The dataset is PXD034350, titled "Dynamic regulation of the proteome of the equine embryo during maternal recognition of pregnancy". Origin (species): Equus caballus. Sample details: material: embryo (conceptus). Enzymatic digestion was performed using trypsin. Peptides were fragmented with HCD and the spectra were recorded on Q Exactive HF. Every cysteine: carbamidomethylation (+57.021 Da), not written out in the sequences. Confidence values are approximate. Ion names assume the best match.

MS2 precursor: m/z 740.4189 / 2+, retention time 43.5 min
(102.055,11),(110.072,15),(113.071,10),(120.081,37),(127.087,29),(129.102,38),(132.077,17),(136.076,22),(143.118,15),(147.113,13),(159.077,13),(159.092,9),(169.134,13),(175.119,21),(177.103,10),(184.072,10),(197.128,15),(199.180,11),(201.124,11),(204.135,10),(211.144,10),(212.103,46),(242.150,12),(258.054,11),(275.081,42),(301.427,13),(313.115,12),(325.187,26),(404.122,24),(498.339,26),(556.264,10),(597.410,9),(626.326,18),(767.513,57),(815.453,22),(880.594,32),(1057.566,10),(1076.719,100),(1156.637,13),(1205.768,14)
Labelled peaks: {"y(10)": 1076.719, "y(7)": 767.513, "b(2)": 275.081, "y(8)": 880.594, "y(4)": 498.339, "b(3)": 404.122, "y(1)": 175.119, "internal PV": 197.128, "y(11)": 1205.768, "internal PV-CO": 169.134, "immonium E": 102.055, "b(2)-NH3": 258.054, "internal PI": 211.144, "y(5)": 597.410}
Best hit: NCEPVIGLVPILR
Estimated confidence: high
Formula: C66H114N18O18S; Monoisotopic mass: 1478.8279 Da; Mass error: -3.2 ppm; Share of listed intensity explained: 46%; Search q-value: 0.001; From protein: Small ribosomal subunit protein uS7m (MRPS7, F6XZF2); Species: Equus caballus; Measured neutral mass: 1478.823 Da